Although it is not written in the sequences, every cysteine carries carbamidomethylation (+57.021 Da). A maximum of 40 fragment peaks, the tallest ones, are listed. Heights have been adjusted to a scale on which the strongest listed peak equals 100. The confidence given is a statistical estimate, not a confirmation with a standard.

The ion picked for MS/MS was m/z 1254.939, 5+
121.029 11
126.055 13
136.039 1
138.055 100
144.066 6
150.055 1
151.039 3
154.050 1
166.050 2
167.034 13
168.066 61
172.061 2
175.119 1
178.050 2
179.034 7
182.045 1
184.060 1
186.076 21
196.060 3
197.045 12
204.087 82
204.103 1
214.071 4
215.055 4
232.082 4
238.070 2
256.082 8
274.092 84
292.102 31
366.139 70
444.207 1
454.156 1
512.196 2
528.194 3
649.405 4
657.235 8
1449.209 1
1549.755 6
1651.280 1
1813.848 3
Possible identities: not identified

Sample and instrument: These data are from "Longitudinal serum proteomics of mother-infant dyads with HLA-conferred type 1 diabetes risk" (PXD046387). The sample derives from Homo sapiens. Sample conditions: material: serum; clinical group: HLA-conferred type 1 diabetes risk. Peptides were produced with trypsin as the protease. Fragmentation by HCD; spectra measured on Q Exactive HF.